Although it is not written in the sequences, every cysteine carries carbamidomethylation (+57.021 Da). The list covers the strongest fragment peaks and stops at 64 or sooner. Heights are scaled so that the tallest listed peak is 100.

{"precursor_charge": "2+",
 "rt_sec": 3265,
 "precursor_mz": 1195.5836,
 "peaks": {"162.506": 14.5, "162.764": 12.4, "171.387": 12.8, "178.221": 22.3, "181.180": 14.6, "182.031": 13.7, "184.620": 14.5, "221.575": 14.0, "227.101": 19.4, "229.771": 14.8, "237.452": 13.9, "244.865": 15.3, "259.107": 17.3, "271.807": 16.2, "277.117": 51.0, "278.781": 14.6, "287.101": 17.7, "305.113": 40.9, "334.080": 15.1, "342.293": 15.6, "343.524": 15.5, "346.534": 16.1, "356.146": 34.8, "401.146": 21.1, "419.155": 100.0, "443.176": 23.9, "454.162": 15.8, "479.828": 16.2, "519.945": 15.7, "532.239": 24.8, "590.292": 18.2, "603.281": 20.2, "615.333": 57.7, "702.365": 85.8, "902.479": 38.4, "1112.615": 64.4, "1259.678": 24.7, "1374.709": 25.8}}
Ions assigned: y5 615.333; y6 702.365; y8 902.479; y10 1112.615; y11 1259.678; y12 1374.709; b2 305.113; b3 419.155; b4 532.239; b5 603.281; b2-18 287.101; b3-18 401.146; a2 277.117; int PE 227.101; int PEE 356.146; int SPEE 443.176
Proposed peptide: [+42.0106]-DFNLANEGIDFPLSISPEELK
Certainty: high, 85%
Monoisotopic mass: 2389.1689 Da
Cleavages seen: 10 of 20
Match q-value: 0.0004
Protein's organism: Flavobacterium johnsoniae

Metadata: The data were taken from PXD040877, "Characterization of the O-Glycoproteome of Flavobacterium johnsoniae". The sample comes from Flavobacterium johnsoniae UW101. Recorded for this sample: strain: UW101; material: soluble fraction; extract: SDS-PAGE gel bands, trypsin digest. Protease used: trypsin. MS/MS acquired on Orbitrap Fusion Lumos.